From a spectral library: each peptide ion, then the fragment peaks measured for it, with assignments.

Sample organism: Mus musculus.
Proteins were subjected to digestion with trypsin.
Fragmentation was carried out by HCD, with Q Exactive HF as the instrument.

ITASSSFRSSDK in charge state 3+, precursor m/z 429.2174
101.071 : 497
110.072 : 926
126.091 : 632
129.066 : 277
129.102 : 1835 y1-H2O
130.087 : 1473 y1-NH3
131.082 : 579
136.076 : 518
142.122 : 1019
145.097 : 2817
147.077 : 355
147.113 : 1658 y1
149.044 : 926
152.107 : 405
155.082 : 316
159.077 : 655
167.056 : 1251
173.092 : 1769
175.071 : 251
187.144 : 2403 a2
197.128 : 441 b2-H2O
208.953 : 666
215.139 : 893 b2
217.668 : 2329
225.041 : 395
228.098 : 400
244.166 : 326
260.124 : 292 int TAS
262.141 : 247 y2
301.337 : 646
341.017 : 1800
359.028 : 9999
413.702 : 242 y7²⁺
436.202 : 276 y4
457.223 : 1086 y8²⁺
467.263 : 795
491.733 : 393 y9-H2O²⁺
500.738 : 3083 y9²⁺
527.249 : 399 y10-H2O²⁺
533.306 : 546
533.648 : 358
536.257 : 2876 y10²⁺
560.989 : 331
570.655 : 258
577.773 : 542 y11-H2O²⁺
586.779 : 1941 y11²⁺
592.307 : 308 y5
605.256 : 281
614.299 : 243
680.296 : 235
739.368 : 598 y6
740.357 : 229
767.333 : 489
826.401 : 1026 y7
854.359 : 719
872.378 : 327
896.422 : 227 y8-NH3
913.442 : 1297 y8
914.433 : 595
925.394 : 472
983.441 : 230 y9-NH3
1000.468 : 2198 y9
1002.463 : 354
1026.432 : 328
Confidence in the match: 99%

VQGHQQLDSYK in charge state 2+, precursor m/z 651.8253
110.072 : 1959 immonium H
117.103 : 3867
129.102 : 5559 y1-H2O
130.086 : 3770 y1-NH3
136.076 : 4134 immonium Y
147.113 : 7593 y1
157.134 : 8152
167.093 : 827 int GH-CO
185.129 : 2044
194.081 : 1144
195.088 : 1942 int GH
211.108 : 2843 b2-NH3
216.359 : 9210
216.386 : 7287
228.134 : 4655 b2
246.182 : 806
285.155 : 1582 b3
301.328 : 5260
310.178 : 2450 y2
323.145 : 838 int QGH
359.028 : 1305
365.183 : 737
394.222 : 2069 a4
397.209 : 4973 y3
422.217 : 1153 b4
451.208 : 705 int QGHQ
509.752 : 3931 y8²⁺
512.235 : 1979 y4
520.746 : 1351
533.583 : 768
538.264 : 6436 y9²⁺
550.274 : 1888 b5
584.767 : 870
585.267 : 1277
593.287 : 3013 y10-H2O²⁺
593.782 : 3708 y10-NH3²⁺
602.287 : 1775 y10²⁺
607.772 : 1152
618.638 : 1232
625.317 : 1169 y5
634.307 : 4199
643.311 : 1899 precursor-NH3²⁺
678.326 : 2147 b6
679.316 : 1623
736.342 : 967 y6-NH3
753.378 : 2666 y6
762.344 : 1200
790.377 : 965
791.371 : 1218
799.871 : 1284
826.383 : 946
826.880 : 2218
835.391 : 6356
863.426 : 1052 y7-H2O
864.413 : 3090 y7-NH3
881.446 : 3852 y7
882.433 : 886
906.438 : 2532 b8
912.401 : 1013
929.413 : 929
993.467 : 1432 b9
1018.503 : 1727 y8
1075.517 : 9999 y9
1128.540 : 1127
Confidence in the match: 99%

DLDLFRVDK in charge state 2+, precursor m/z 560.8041
101.072 : 211
102.056 : 354
104.053 : 189
110.071 : 567
120.081 : 1423 immonium F
127.087 : 186
129.102 : 1114 y1-H2O
130.086 : 984 y1-NH3
136.076 : 320
141.103 : 489
147.113 : 1256 y1
156.077 : 201
156.102 : 173
159.092 : 198
169.097 : 258
173.129 : 672
183.113 : 545
185.165 : 401
186.124 : 709
199.181 : 209
201.092 : 178
201.123 : 9999 a2
226.118 : 168
229.118 : 2492 b2
243.135 : 200
260.197 : 243
262.139 : 548 y2
300.126 : 187
301.319 : 912
344.145 : 2149 b3
361.206 : 208 y3
389.237 : 587 y6²⁺
415.150 : 138
417.260 : 186 int LFR
446.750 : 933 y7²⁺
457.230 : 166 b4
503.289 : 925 y8²⁺
517.310 : 631 y4
518.273 : 218 int FRVD
532.290 : 212 int DLFR
536.284 : 391
551.787 : 233
600.788 : 135
610.374 : 199
616.373 : 138
631.357 : 438
646.362 : 240 y5-H2O
647.355 : 228 y5-NH3
649.367 : 365
664.378 : 2568 y5
702.857 : 221
721.454 : 201
746.385 : 856
759.447 : 164 y6-H2O
760.406 : 515 b6
764.393 : 865
777.462 : 2115 y6
831.479 : 216
859.466 : 349 b7
874.471 : 491 y7-H2O
875.463 : 542 y7-NH3
892.489 : 4523 y7
974.495 : 944 b8
992.501 : 250
Confidence in the match: 99%

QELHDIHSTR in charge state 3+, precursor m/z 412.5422
101.071 : 795 a1
110.072 : 9999 immonium H
120.081 : 634
129.067 : 734
129.102 : 2878
130.086 : 1533
130.571 : 726
136.076 : 4365
147.113 : 1857
166.062 : 992
170.835 : 654
175.119 : 1903 y1
217.998 : 8432
223.633 : 638
225.097 : 1120 int HS
231.627 : 1075
240.098 : 1113 b2-H2O
241.082 : 1119 b2-NH3
241.626 : 1628 y4-H2O²⁺
250.632 : 6889 y4²⁺
253.093 : 2416 int HD
263.134 : 692
276.164 : 686 y2
283.141 : 873
289.147 : 1182 y7³⁺
298.169 : 890 y5-H2O²⁺
301.323 : 3069
303.139 : 1444 b5-H2O²⁺
307.175 : 2245 y5²⁺
326.843 : 1166 y8³⁺
353.181 : 994 b3-H2O
363.199 : 7695 y3
364.689 : 1564 y6²⁺
366.178 : 2032 int LHD
376.915 : 826
400.538 : 817
400.863 : 1593
406.539 : 1521 precursor-H2O³⁺
406.871 : 2160 precursor-NH3³⁺
407.203 : 2912 precursor-NH3³⁺ iso1
414.704 : 850
415.208 : 954
433.219 : 3369 y7²⁺
448.754 : 845
489.764 : 1174 y8²⁺
500.256 : 3540 y4
526.428 : 845
533.274 : 947
605.270 : 2512 b5-H2O
606.256 : 2956 b5-NH3
613.342 : 1465 y5
728.361 : 1932 y6
729.374 : 896
Confidence in the match: 99%